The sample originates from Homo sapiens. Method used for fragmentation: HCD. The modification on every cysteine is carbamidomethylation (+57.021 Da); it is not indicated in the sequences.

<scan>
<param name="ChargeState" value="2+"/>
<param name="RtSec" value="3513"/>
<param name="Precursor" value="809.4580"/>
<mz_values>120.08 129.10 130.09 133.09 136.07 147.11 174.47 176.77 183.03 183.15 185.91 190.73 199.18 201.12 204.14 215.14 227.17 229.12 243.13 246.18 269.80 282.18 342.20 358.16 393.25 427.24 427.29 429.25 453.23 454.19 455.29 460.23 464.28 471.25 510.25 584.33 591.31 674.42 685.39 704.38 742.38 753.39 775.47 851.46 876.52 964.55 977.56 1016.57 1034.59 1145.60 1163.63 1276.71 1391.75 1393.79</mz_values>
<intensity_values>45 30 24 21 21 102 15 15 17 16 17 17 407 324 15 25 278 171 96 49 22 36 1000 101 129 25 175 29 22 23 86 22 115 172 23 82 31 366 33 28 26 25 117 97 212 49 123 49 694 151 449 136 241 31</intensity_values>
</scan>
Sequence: LLDIEGTTTPIAFVK (99%)
Modifications: none
Monoisotopic mass: 1616.9025 Da
From protein: Enolase-phosphatase E1 (ENOPH1, Q9UHY7)
Organism: Homo sapiens
Precursor neutral mass: 1616.901 Da
Annotated peaks:
120.08  immonium F
129.10  y1-H2O+
130.09  y1-NH3+
147.11  y1+
199.18  a2+
201.12  internal LD-CO
215.14  internal IE-CO
227.17  b2+
229.12  internal LD
243.13  internal IE
246.18  y2+
282.18  internal PIA
342.20  b3+
358.16  internal DIE
393.25  y3+
427.29  a4+
429.25  internal PIAF
455.29  b4+
464.28  y4+
471.25  internal LDIE
584.33  b5+
674.42  y6+
775.47  y7+
876.52  y8+
977.56  y9+
1016.57  y10-H2O+
1034.59  y10+
1163.63  y11+
1276.71  y12+
1391.75  y13+